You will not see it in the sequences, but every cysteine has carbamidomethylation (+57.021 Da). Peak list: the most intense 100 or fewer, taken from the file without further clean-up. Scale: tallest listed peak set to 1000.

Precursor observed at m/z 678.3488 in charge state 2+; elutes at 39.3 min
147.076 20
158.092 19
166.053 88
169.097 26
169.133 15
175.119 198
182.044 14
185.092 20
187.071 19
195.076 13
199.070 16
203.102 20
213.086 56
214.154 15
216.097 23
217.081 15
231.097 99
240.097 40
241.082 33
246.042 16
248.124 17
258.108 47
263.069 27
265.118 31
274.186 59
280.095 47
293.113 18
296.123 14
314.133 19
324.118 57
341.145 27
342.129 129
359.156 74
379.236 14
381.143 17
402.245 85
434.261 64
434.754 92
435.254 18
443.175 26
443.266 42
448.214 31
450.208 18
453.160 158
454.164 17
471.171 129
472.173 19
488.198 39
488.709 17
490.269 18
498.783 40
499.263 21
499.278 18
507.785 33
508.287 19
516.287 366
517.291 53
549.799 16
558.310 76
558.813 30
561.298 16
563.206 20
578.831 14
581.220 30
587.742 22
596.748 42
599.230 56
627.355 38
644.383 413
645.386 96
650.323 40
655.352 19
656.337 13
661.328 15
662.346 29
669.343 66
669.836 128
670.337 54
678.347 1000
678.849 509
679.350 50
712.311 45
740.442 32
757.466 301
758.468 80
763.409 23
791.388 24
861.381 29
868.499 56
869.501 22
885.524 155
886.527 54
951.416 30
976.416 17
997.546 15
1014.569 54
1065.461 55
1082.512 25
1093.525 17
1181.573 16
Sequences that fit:
1. [Gln->pyro-Glu]-QETEQLKNQVR, probability 0.99
Molecular formula: C56H94N18O21
Precursor error: -0.8 ppm
Bonds covered: 9 of 10
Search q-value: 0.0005
Measured neutral mass: 1354.683 Da
Order not shown by the fragments: Q1-E2
Peak identities: {"158.092": "y1-NH3+", "175.119": "y1+", "203.102": "int(ET-CO)", "213.086": "a2+", "231.097": "int(ET)", "240.097": "int(EQ-H2O)", "241.082": "b2+", "258.108": "int(EQ)", "274.186": "y2+", "314.133": "a3+", "324.118": "b3-H2O+", "341.145": "int(TEQ-H2O)", "342.129": "b3+", "359.156": "int(TEQ)", "379.236": "y6++", "402.245": "y3+", "434.754": "y7-NH3++", "435.254": "y7-NH3++ M+1", "443.175": "a4+", "443.266": "y7++", "453.160": "b4-H2O+", "454.164": "b4-H2O+ M+1", "471.171": "b4+", "472.173": "b4+ M+1", "488.198": "int(ETEQ)", "498.783": "y8-H2O++", "499.263": "y4-NH3+", "499.278": "y8-NH3++", "507.785": "y8++", "508.287": "y8++ M+1", "516.287": "y4+", "517.291": "y4+ M+1", "549.799": "y9-NH3++", "558.310": "y9++", "558.813": "y9++ M+1", "581.220": "b5-H2O+", "599.230": "b5+", "627.355": "y5-NH3+", "644.383": "y5+", "645.386": "y5+ M+1", "669.343": "prec-H2O++", "669.836": "prec-NH3++", "670.337": "prec-NH3++ M+1", "678.347": "prec++", "678.849": "prec++ M+1", "679.350": "prec++ M+2", "712.311": "b6+", "740.442": "y6-NH3+", "757.466": "y6+", "758.468": "y6+ M+1", "868.499": "y7-NH3+", "869.501": "y7-NH3+ M+1", "885.524": "y7+", "886.527": "y7+ M+1", "997.546": "y8-NH3+", "1014.569": "y8+", "1082.512": "b9+", "1181.573": "b10+"}
Likely interfering peptide: YENCETISGER (2+), giving b2+ 293.113, y4+ 448.214, y5+ 561.298, y6+ 662.346, y7+ 791.388, y8+ 951.416, y9+ 1065.461

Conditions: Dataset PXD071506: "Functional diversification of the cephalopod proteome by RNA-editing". The study covers Homo sapiens and Doryteuthis pealeii. Peptides were generated by digestion with trypsin. Acquired on Orbitrap Exploris 480 with HCD.